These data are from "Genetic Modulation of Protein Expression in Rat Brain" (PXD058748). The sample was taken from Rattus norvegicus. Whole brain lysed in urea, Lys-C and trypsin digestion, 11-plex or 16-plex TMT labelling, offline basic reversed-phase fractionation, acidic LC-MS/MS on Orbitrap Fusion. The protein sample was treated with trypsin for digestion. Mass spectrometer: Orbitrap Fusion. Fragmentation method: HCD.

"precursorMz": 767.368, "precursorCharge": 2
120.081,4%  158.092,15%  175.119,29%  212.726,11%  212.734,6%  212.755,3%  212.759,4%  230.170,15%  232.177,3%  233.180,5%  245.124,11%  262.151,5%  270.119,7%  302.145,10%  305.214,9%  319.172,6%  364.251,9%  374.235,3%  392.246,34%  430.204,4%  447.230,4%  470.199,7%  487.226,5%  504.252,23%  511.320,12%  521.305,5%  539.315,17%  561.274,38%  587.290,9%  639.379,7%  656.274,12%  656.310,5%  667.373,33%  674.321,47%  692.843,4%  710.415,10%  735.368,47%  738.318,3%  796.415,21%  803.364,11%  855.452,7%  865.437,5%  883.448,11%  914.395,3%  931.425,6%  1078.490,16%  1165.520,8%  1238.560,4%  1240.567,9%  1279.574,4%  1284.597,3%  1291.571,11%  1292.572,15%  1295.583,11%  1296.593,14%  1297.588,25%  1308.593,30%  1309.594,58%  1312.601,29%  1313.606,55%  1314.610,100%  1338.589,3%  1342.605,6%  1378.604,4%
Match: (+304.21)-SFQESM(+15.99)GQGSR, 99%
Formula: C56[13C]7H101N17[15N]2O23S | Calculated mass: 1532.7214 Da | Explained intensity: 45% | Backbone bonds with an ion: 10 of 10 | Organism: Rattus norvegicus | Observed mass: 1532.721 Da
Ions assigned:
- 120.08: F immonium
- 158.09: y1-NH3
- 175.12: y1
- 245.12: y2-NH3
- 262.15: y2
- 302.15: y3-NH3
- 305.21: intact tag
- 319.17: y3
- 364.25: a1
- 392.25: b1
- 430.20: y4-NH3
- 447.23: y4
- 487.23: y5-NH3
- 504.25: y5
- 511.32: a2
- 521.31: b2-H2O
- 539.32: b2
- 587.29: y6-CH4SO
- 639.38: a3
- 667.37: b3
- 674.32: y7-CH4SO
- 735.37: precursor-CH4SO 2+
- 738.32: y7
- 796.42: b4
- 803.36: y8-CH4SO
- 855.45: a5
- 865.44: b5-H2O
- 883.45: b5
- 931.43: y9-CH4SO
- 1078.49: y10-CH4SO